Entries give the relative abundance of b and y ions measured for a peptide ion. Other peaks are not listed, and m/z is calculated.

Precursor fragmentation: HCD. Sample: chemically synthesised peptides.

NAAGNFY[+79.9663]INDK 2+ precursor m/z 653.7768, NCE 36
[147.113, 180] <y1>
[186.087, 999] <b2>
[257.124, 320] <b3>
[262.140, 260] <y2>
[314.146, 60] <b4>
[376.183, 639] <y3>
[440.186, 70] <y6^2>
[489.267, 589] <y4>
[732.296, 509] <y5>
[879.365, 430] <y6>
[993.408, 120] <y7>
[1050.429, 430] <y8>
[1121.466, 260] <y9>

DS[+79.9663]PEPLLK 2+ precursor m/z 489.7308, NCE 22
[147.113, 440] <y1>
[260.197, 170] <y2>
[283.033, 519] <b2>
[348.718, 390] <y6^2>
[470.334, 490] <y4>
[509.128, 80] <b4>
[599.376, 190] <y5>
[696.429, 999] <y6>

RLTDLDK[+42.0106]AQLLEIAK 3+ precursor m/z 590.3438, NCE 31
[147.113, 210] <y1>
[218.150, 330] <y2>
[270.192, 40] <b2>
[287.184, 10] <y5^2>
[331.234, 300] <y3>
[343.726, 10] <y6^2>
[371.240, 70] <b3>
[407.755, 30] <y7^2>
[442.745, 390] <b7^2>
[460.277, 370] <y4>
[478.264, 210] <b8^2>
[486.267, 619] <b4>
[528.327, 80] <y9^2>
[542.293, 130] <b9^2>
[573.361, 779] <y5>
[598.835, 190] <b10^2>
[599.351, 400] <b5>
[642.382, 40] <y11^2>
[655.377, 10] <b11^2>
[686.445, 919] <y6>
[714.378, 999] <b6>
[814.503, 759] <y7>
[884.484, 809] <b7>
[885.540, 769] <y8>
[955.521, 450] <b8>
[1055.646, 60] <y9>
[1083.579, 310] <b9>
[1170.673, 10] <y10>
[1196.663, 80] <b10>
[1438.790, 30] <b12>

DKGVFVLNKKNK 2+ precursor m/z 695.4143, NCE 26
[147.113, 110] <y1>
[244.129, 160] <b2>
[261.156, 290] <y2>
[301.151, 100] <b3>
[389.251, 250] <y3>
[400.219, 370] <b4>
[547.287, 130] <b5>
[565.340, 160] <b10^2>
[573.853, 599] <y10^2>
[622.362, 350] <b11^2>
[637.901, 939] <y11^2>
[646.356, 150] <b6>
[744.473, 340] <y6>
[759.440, 150] <b7>
[843.541, 350] <y7>
[990.609, 999] <y8>
[1001.578, 140] <b9>
[1089.678, 110] <y9>
[1129.673, 260] <b10>
[1146.699, 390] <y10>

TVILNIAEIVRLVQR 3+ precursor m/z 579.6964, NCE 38
[175.119, 140] <y1>
[201.123, 390] <b2>
[303.178, 20] <y2>
[314.207, 70] <b3>
[402.246, 20] <y3>
[442.295, 70] <y7^2>
[506.817, 30] <y8^2>
[515.330, 30] <y4>
[542.335, 150] <y9^2>
[598.877, 120] <y10^2>
[655.899, 549] <y11^2>
[712.441, 679] <y12^2>
[768.983, 999] <y13^2>
[818.517, 20] <y14^2>
[1012.626, 10] <y8>
[1066.651, 120] <b10>
[1083.663, 20] <y9>

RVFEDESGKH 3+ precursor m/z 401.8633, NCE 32
[156.077, 999] <y1>
[214.616, 100] <y4^2>
[256.177, 410] <b2>
[284.172, 60] <y2>
[341.193, 180] <y3>
[403.245, 819] <b3>
[428.225, 330] <y4>
[532.288, 450] <b4>
[557.268, 70] <y5>
[647.315, 799] <b5>
[672.295, 80] <y6>
[776.357, 80] <b6>

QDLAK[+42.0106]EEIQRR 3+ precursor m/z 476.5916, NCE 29
[175.119, 40] <y1>
[244.093, 40] <b2>
[286.685, 50] <y4^2>
[351.206, 100] <y5^2>
[357.177, 10] <b3>
[415.728, 310] <y6^2>
[500.780, 649] <y7^2>
[536.299, 999] <y8^2>
[572.363, 10] <y4>
[592.841, 440] <y9^2>
[627.328, 20] <b10^2>
[650.354, 220] <y10^2>

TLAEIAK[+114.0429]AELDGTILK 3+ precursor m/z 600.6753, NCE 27
[147.113, 50] <y1>
[187.144, 999] <y3^2>
[215.139, 450] <b2>
[260.197, 60] <y2>
[286.176, 100] <b3>
[373.281, 20] <y3>
[380.234, 10] <y7^2>
[415.219, 90] <b4>
[474.329, 10] <y4>
[521.282, 10] <b9^2>
[528.303, 40] <b5>
[531.350, 120] <y5>
[599.340, 30] <b6>
[601.343, 260] <y10^2>
[636.862, 290] <y11^2>
[646.377, 210] <y6>
[693.404, 250] <y12^2>
[757.925, 140] <y13^2>
[759.461, 190] <y7>
[793.443, 929] <y14^2>
[841.478, 20] <b7>
[849.985, 30] <y15^2>
[888.504, 190] <y8>
[912.515, 20] <b8>
[959.541, 390] <y9>
[1041.557, 30] <b9>
[1201.679, 80] <y10>
[1272.716, 60] <y11>
[1326.690, 10] <b12>

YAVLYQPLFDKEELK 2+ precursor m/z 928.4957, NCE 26
[147.113, 60] <y1>
[235.108, 230] <b2>
[260.197, 110] <y2>
[334.176, 460] <b3>
[389.239, 10] <y3>
[447.260, 240] <b4>
[518.282, 30] <y4>
[559.808, 10] <y9^2>
[610.324, 180] <b5>
[646.377, 100] <y5>
[705.369, 120] <y11^2>
[738.382, 210] <b6>
[761.404, 50] <y6>
[761.911, 280] <y12^2>
[798.901, 30] <b13^2>
[811.445, 240] <y13^2>
[846.964, 60] <y14^2>
[855.443, 10] <b14^2>
[908.472, 50] <y7>
[1021.556, 20] <y8>
[1118.609, 999] <y9>
[1246.668, 250] <y10>
[1409.731, 270] <y11>
[1522.815, 70] <y12>
[1596.794, 50] <b13>